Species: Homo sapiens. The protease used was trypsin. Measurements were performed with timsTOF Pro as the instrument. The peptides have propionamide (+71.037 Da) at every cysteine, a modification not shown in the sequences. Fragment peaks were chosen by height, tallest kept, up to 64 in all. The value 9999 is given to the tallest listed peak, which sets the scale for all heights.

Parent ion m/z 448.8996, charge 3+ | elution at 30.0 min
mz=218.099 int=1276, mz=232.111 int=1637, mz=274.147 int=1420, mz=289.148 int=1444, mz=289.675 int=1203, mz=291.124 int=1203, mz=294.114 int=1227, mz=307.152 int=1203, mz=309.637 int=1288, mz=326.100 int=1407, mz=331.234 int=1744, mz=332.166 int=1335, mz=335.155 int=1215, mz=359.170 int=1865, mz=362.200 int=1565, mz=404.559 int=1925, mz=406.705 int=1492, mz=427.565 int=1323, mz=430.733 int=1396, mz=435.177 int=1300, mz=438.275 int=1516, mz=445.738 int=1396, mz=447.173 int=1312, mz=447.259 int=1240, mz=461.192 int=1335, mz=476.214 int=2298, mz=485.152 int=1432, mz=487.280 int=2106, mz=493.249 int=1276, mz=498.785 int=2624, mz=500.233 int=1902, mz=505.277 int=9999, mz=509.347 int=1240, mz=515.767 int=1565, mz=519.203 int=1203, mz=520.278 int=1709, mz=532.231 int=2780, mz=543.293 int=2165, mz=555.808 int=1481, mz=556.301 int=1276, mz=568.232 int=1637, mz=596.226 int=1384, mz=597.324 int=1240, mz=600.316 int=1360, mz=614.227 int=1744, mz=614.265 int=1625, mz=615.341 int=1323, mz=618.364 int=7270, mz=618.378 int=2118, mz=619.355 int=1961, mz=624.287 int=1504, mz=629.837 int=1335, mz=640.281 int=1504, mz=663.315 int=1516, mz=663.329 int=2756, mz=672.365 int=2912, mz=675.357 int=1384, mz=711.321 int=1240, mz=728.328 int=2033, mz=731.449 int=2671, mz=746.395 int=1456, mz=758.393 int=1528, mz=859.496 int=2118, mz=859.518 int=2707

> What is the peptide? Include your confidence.
SM[Oxidation]GGHGALICALK (near certain)

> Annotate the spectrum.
{"y3": 331.234, "y4": 505.277, "y5": 618.364, "y6": 731.449, "y8": 859.496, "y9 2+": 498.785, "y11 2+": 555.808, "b7": 614.227, "b7-H2O": 596.226, "b8-CH4SO": 663.315, "p-CH4SO 3+": 427.565}

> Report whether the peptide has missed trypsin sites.
Missed sites: 0.

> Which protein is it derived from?
S-formylglutathione hydrolase (ESD, P10768), residues 149 to 161.

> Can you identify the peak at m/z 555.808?
m/z 555.808 is identified as y11 2+, representing the last 11 residues (GGHGALICALK), charge 2+.